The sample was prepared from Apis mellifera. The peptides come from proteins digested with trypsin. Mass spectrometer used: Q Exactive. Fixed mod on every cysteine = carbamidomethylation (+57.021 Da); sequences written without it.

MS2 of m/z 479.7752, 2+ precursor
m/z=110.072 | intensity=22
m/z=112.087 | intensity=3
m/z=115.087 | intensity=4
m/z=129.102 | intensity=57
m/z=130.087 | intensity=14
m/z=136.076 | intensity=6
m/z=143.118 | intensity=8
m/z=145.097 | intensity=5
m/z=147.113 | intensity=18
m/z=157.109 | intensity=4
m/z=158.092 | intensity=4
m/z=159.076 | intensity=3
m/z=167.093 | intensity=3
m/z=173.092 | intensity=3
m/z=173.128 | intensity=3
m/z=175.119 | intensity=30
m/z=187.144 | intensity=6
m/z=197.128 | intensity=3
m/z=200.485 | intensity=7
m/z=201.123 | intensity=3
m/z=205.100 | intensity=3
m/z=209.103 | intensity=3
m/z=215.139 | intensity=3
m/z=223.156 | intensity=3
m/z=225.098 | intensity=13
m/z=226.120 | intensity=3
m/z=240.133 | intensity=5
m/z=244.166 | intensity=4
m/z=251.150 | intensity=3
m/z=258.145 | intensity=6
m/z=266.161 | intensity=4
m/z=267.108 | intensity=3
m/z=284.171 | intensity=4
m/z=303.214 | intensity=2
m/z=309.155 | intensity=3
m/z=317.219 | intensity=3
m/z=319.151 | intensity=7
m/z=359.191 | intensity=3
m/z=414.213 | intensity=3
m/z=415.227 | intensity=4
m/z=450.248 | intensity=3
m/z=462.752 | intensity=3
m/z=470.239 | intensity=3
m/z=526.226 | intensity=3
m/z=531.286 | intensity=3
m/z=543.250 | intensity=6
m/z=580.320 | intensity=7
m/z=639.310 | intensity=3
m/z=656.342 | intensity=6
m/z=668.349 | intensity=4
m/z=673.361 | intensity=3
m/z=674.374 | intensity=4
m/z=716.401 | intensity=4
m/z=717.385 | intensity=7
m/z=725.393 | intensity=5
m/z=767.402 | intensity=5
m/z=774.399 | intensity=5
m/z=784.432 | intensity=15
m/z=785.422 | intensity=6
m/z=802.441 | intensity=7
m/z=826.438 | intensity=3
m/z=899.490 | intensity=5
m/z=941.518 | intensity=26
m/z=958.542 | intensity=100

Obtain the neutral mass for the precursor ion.
The expression (m/z − 1.00728) × 2 evaluates to 957.536 Da.

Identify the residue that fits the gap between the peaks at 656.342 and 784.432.
The spacing of 128.090 matches lysine (K), whose residue mass is 128.095.

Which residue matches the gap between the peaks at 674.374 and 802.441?
Gap of 128.067 observed, consistent with residue mass 128.059 for glutamine (Q).

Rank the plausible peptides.
#1 RQEELKR: 99%

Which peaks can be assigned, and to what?
immonium R-NH3 = 112.09, y(1)-H2O = 157.11, y(1)-NH3 = 158.09, y(1) = 175.12, y(2) = 303.21, b(3) = 414.21, b(4)-NH3 = 526.23, b(4) = 543.25, b(5)-NH3 = 639.31, b(5) = 656.34, y(5) = 674.37, b(6)-NH3 = 767.40, b(6) = 784.43, y(6)-NH3 = 785.42, y(6) = 802.44, precursor = 958.54

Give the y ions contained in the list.
y1, y2, y5 and y6.

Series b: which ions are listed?
b3, b4, b5 and b6.

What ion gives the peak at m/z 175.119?
Ion: y(1). m/z: 175.119. Corresponds to the last residue (R), charge 1+.

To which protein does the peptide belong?
40S ribosomal protein S6 (725647, A0A7M7FYZ7), residues 224 to 230.